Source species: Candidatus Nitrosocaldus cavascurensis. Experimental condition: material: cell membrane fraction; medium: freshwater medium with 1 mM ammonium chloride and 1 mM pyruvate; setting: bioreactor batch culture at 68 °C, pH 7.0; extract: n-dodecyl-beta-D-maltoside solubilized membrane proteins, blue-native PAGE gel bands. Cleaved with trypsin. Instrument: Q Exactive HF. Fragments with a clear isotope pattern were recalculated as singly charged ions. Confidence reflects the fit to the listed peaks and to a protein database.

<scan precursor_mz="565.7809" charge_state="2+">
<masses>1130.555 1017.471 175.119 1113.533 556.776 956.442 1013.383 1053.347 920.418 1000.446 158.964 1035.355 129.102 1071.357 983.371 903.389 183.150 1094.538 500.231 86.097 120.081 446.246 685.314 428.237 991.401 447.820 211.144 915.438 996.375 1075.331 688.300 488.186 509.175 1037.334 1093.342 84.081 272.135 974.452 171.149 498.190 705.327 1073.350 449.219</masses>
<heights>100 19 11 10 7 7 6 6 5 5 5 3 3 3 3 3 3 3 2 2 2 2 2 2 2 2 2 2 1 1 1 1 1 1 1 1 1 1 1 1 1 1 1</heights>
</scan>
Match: LPSQGSDRDR - 99%
Modifications: none | Chemical formula: C44H75N17O18 | Calculated monoisotopic mass: 1129.5476 Da | Intensity explained: 73% | Bonds covered: 5 of 9 | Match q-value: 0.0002 | Taxon: Candidatus Nitrosocaldus | Order not fixed by the main ion series: S3-Q4, G5-D7, R8-D9
Matched peaks: prec at 1130.56, y9 at 1017.47, y1 at 175.12, prec-H2O^2+ at 556.78, b9 at 956.44, y8 at 920.42, y9-NH3 at 1000.45, y8-NH3 at 903.39, a2 at 183.15, y9-H2O^2+ at 500.23, immonium L/I at 86.10, y3 at 446.25, b7 at 685.31, y3-H2O at 428.24, b2 at 211.14, y6-NH3 at 688.30, y2-H2O at 272.14, y6 at 705.33